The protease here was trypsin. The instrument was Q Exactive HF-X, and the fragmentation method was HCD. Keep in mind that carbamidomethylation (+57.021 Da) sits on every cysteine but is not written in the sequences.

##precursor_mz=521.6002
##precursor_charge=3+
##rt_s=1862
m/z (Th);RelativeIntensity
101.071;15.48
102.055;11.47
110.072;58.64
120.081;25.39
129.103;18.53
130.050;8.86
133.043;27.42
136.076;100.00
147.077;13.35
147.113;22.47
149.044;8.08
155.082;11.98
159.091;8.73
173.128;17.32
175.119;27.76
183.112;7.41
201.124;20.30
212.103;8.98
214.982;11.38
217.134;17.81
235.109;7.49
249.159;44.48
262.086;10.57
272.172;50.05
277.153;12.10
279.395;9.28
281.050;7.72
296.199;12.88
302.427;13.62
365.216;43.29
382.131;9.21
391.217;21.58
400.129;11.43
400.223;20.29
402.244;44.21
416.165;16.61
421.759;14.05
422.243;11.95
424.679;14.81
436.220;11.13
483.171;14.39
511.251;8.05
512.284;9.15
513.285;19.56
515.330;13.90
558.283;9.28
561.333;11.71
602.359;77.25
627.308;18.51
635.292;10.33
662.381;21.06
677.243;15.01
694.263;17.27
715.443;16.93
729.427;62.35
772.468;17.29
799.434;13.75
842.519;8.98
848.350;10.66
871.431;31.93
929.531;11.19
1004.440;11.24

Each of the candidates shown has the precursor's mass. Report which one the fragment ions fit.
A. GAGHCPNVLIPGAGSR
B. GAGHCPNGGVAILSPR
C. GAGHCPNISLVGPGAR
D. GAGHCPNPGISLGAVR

D (GAGHCPNPGISLGAVR).

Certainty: confident
Fragment assignments: 602.359 is y6, 110.072 is imm H, 402.244 is y4, 175.119 is y1, 133.043 is imm C(cam), 772.468 is y8, 694.263 is b7, 715.443 is y7, 416.165 is b9-NH3++, 101.071 is a2, 677.243 is b7-NH3, 424.679 is b9++, 483.171 is b5, 515.330 is y5, 848.350 is b9